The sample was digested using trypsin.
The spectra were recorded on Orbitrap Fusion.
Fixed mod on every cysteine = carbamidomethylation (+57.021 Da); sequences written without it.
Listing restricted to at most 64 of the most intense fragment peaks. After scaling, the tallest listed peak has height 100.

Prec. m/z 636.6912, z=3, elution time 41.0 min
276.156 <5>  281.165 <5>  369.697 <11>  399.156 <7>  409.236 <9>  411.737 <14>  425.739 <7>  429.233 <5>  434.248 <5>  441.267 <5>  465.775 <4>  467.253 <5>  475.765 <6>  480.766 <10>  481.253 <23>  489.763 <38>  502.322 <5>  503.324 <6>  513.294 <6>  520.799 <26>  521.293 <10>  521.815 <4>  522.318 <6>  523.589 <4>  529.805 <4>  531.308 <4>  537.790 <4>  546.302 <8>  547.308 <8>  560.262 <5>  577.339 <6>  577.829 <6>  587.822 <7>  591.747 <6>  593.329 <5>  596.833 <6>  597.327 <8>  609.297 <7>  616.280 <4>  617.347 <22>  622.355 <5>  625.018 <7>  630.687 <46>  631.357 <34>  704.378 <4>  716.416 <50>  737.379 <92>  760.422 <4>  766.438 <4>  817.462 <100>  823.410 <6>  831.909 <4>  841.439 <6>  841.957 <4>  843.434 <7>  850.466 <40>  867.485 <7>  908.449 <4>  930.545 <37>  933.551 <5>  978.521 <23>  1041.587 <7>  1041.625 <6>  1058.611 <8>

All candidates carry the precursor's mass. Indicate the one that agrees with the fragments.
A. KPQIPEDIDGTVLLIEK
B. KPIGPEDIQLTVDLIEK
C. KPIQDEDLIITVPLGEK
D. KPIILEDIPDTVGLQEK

KPIGPEDIQLTVDLIEK, listed as B. The counts of b and y ions that match are 4 for A, 20 for B, 2 for C and 2 for D.

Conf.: 99%
Explained peaks:
* 276.156 = y2
* 409.236 = y7^2
* 425.739 = b8^2
* 429.233 = int. LTVD
* 441.267 = int. VDLI
* 465.775 = y8^2
* 480.766 = b9-18^2
* 481.253 = b9-17^2
* 489.763 = b9^2
* 502.322 = y4
* 520.799 = y9-18^2
* 521.293 = y9-17^2
* 529.805 = y9^2
* 537.790 = b10-17^2
* 546.302 = b10^2
* 577.339 = y10-18^2
* 577.829 = y10-17^2
* 587.822 = b11-18^2
* 596.833 = b11^2
* 617.347 = y5
* 622.355 = b6
* 630.687 = p-18^3
* 716.416 = y6
* 737.379 = b7
* 760.422 = b14^2
* 817.462 = y7
* 841.957 = y15^2
* 850.466 = b8
* 930.545 = y8
* 978.521 = b9
* 1041.587 = y9-17
* 1058.611 = y9